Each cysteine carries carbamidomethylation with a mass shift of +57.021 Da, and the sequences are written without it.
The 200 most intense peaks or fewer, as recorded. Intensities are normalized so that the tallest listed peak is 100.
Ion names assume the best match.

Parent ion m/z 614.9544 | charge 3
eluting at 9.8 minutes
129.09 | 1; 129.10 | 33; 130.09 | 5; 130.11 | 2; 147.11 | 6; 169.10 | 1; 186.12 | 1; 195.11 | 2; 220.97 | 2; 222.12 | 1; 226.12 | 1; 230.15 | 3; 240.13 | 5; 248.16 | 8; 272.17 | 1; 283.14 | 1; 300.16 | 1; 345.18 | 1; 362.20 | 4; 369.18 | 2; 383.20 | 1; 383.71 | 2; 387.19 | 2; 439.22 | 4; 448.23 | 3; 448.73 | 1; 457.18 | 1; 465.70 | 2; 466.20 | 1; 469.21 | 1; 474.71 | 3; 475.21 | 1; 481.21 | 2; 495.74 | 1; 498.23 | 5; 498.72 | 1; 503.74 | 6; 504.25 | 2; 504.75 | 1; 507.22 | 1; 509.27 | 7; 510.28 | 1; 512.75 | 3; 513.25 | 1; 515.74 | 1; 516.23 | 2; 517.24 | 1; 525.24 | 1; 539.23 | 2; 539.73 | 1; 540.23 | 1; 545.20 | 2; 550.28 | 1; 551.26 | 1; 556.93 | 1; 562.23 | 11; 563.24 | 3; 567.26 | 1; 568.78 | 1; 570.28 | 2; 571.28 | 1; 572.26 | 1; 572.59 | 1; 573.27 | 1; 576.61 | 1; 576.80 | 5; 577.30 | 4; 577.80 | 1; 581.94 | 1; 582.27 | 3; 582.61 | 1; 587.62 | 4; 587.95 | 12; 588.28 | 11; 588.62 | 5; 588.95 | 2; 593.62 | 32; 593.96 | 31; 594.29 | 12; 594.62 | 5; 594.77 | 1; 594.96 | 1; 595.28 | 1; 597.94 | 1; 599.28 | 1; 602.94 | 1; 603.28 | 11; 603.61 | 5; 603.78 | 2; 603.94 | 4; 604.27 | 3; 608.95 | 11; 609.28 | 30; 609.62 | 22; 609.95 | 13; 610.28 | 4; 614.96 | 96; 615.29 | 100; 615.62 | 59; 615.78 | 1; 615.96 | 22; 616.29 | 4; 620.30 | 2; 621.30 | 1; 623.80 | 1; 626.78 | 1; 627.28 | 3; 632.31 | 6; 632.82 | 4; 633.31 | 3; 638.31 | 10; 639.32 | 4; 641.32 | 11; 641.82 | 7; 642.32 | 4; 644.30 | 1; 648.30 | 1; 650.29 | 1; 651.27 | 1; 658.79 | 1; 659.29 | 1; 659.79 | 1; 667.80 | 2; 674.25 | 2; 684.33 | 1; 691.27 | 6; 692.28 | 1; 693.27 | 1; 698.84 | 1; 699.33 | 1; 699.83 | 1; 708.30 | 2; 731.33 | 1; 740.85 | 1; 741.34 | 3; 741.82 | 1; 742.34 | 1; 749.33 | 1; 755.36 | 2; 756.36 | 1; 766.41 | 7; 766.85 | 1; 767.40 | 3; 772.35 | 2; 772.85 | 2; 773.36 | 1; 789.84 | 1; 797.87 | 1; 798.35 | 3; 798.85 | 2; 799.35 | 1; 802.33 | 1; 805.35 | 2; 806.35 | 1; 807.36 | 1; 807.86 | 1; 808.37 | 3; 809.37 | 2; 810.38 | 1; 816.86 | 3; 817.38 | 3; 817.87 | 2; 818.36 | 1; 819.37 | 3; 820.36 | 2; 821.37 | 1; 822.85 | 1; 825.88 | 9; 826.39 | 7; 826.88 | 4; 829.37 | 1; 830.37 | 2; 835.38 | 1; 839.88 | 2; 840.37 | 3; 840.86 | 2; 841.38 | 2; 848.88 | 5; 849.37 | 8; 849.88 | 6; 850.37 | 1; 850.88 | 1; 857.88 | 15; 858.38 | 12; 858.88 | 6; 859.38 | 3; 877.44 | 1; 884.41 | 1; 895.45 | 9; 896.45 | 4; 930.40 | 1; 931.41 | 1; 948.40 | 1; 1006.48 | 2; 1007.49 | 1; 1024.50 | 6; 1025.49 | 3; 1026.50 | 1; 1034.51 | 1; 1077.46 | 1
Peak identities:
129.10 y1-H2O
130.09 y1-NH3
130.11 y1-H2O+i
147.11 y1
169.10 b2-NH3
186.12 b2
230.15 y2-H2O
248.16 y2
272.17 a3
283.14 b3-NH3
300.16 b3
345.18 y3-NH3
362.20 y3
369.18 internal EKE-H2O
383.20 b4-CH4SO
383.71 y6^2
387.19 internal EKE
439.22 y7-H2O^2
448.23 y7^2
448.73 y7^2+i
465.70 b8-H2O^2
466.20 b8-H2O^2+i
474.71 b8^2
498.23 b5-CH4SO
503.74 y8-H2O^2
504.25 y8-H2O^2+i
504.75 y8-H2O^2+2i
509.27 y4
510.28 y4+i
512.75 y8^2
513.25 y8^2+i
516.23 internal EKEE
517.24 internal EKEE+i
539.23 b9^2
539.73 b9^2+i
545.20 b5-NH3
562.23 b5
563.24 b5+i
572.26 y14^3
576.80 y9^2
577.30 y9^2+i
577.80 y9^2+2i
593.62 p-CH4SO^3
593.96 p-CH4SO^3+i
594.29 p-CH4SO^3+2i
594.62 p-CH4SO^3+3i
594.77 b10-NH3^2
603.28 b10^2
603.78 b10^2+i
604.27 b10^2+2i
608.95 p-H2O^3
609.28 p-NH3^3
609.62 p-NH3^3+i
609.95 p-NH3^3+2i
610.28 p-NH3^3+3i
614.96 p^3
615.29 p^3+i
615.62 p^3+2i
615.96 p^3+3i
620.30 y5-H2O
621.30 y5-H2O+i
627.28 b6-CH4SO
632.31 y10-H2O^2
632.82 y10-H2O^2+i
638.31 y5
639.32 y5+i
641.32 y10^2
641.82 y10^2+i
642.32 y10^2+2i
658.79 b11-H2O^2
659.29 b11-H2O^2+i
667.80 b11^2
674.25 b6-NH3
691.27 b6
692.28 b6+i
693.27 b6+2i
698.84 y11^2
755.36 b7-CH4SO
766.41 y6
772.35 y12^2
772.85 y12^2+i
789.84 b13-NH3^2
798.35 b13^2
798.85 b13^2+i
799.35 b13^2+2i
802.33 b7-NH3
819.37 b7
820.36 b7+i
821.37 b7+2i
825.88 y14-CH4SO^2
826.39 y14-CH4SO^2+i
826.88 y14-CH4SO^2+2i
829.37 y13^2
839.88 b14-H2O^2
840.37 b14-NH3^2
848.88 b14^2
849.37 y14-NH3^2
849.88 y14-NH3^2+i
850.37 y14-NH3^2+2i
850.88 y14-NH3^2+3i
857.88 y14^2
858.38 y14^2+i
858.88 y14^2+2i
859.38 y14^2+3i
877.44 y7-H2O
884.41 b8-CH4SO
895.45 y7
896.45 y7+i
930.40 b8-H2O
931.41 b8-H2O+i
948.40 b8
1006.48 y8-H2O
1007.49 y8-H2O+i
1024.50 y8
1077.46 b9
Likeliest peptide: KGNM(+15.99)DEKEEKEFNTK
Match confidence: secure
Elemental formula: C76H123N21O30S | Explained intensity: 85% | Taxon: Homo sapiens | Order not fixed by the main ion series: none

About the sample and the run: The sample is from Homo sapiens. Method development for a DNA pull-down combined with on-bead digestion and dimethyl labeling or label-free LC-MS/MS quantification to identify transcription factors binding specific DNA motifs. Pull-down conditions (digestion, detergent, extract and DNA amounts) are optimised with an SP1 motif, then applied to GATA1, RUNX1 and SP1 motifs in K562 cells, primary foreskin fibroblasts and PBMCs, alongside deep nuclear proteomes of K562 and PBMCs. Recorded for this sample: method: label-free. Peptides were produced with trypsin as the protease. The peptide ions were fragmented by HCD.